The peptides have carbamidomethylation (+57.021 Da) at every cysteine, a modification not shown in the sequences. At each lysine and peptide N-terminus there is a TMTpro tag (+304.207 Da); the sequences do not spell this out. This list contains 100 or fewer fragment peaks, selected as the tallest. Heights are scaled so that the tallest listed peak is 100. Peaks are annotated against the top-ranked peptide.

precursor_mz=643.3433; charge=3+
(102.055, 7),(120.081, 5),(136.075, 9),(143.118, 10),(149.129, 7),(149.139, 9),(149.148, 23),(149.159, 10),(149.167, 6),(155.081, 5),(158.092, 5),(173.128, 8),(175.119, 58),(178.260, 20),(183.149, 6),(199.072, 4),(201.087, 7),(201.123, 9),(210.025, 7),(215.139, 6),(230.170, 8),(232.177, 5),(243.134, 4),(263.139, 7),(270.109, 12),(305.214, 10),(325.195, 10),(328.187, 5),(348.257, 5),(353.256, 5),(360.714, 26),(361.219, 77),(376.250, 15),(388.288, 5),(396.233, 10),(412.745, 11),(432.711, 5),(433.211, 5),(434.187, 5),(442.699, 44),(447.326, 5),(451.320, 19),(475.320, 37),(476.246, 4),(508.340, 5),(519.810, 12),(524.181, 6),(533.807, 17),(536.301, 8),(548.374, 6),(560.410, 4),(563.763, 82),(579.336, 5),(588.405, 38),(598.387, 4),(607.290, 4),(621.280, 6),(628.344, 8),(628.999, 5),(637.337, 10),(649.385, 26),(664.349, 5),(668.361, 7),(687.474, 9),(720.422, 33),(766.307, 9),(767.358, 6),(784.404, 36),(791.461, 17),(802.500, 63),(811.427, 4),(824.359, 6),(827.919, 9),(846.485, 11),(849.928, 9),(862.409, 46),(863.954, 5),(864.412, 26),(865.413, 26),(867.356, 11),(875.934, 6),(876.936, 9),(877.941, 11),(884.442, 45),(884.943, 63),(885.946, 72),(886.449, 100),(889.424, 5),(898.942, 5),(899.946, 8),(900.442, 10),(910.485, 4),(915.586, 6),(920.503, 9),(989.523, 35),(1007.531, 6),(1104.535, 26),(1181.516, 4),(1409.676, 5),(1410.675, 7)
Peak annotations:
175.12  y1
361.22  y3
476.25  y4
607.29  y5
862.41  y8
563.76  y10(2+)
621.28  y11(2+)
376.25  b1
475.32  b2
588.41  b3
687.47  b4
802.50  b5
915.59  b6
158.09  y1-NH3
348.26  a1
447.33  a2
560.41  a3
637.34  precursor-H2O(3+)
328.19  int LVD
305.21  whole tag
Shortlist: {"AVLVDLEPGTMDSVR with a sodium ion in place of a proton (+21.982 Da); the site is not settled": 0.90}
Observed mass: 1927.008 Da

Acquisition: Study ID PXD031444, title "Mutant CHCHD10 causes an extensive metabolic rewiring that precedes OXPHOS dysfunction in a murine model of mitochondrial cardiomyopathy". The sample analysed here came from Mus musculus. Experimental condition: material: heart. The peptides result from digestion with trypsin. Fragmentation was carried out by HCD, with Orbitrap Fusion Lumos as the instrument.